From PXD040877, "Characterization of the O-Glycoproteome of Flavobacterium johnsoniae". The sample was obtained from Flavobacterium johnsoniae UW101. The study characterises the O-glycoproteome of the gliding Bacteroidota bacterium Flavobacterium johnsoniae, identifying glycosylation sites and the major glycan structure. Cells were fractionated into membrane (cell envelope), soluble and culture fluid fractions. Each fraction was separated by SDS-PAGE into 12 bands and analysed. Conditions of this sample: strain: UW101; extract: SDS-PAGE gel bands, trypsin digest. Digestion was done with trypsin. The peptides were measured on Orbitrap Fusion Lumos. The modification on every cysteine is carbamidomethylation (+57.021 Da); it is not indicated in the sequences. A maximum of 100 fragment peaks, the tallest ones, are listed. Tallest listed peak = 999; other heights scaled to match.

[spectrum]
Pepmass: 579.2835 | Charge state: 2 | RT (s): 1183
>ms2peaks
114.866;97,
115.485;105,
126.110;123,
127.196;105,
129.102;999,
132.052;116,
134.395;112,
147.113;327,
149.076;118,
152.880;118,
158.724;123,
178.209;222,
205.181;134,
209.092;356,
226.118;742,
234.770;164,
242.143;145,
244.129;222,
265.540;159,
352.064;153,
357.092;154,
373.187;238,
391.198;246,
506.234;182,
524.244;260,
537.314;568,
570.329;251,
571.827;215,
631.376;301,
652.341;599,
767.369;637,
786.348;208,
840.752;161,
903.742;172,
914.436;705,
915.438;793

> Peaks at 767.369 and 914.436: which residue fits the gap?
The residue matching the gap of 147.067 is phenylalanine (F), residue mass 147.068.

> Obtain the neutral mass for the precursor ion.
The expression (m/z − 1.00728) × 2 evaluates to 1156.552 Da.

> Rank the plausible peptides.
1. DKFDDSFRK | 0.99

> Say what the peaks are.
- 129.102: y1-H2O+
- 915.438: y7+ iso1
- 226.118: b2-H2O+
- 914.436: y7+
- 767.369: y6+
- 652.341: y5+
- 537.314: y4+
- 147.113: y1+
- 391.198: b3+
- 373.187: b3-H2O+
- 244.129: b2+
- 506.234: int(DSFR)

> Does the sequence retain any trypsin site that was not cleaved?
Missed cleavages: 2; C-terminal to K2 and R8.

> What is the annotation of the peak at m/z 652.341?
The ion observed at m/z 652.341 is y5+. It represents the last 5 residues (DSFRK), charge 1+.

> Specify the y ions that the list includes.
y1, y4, y5, y6 and y7.

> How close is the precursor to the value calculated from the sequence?
Compared with the calculated m/z (579.2829), the error amounts to +1.0 ppm.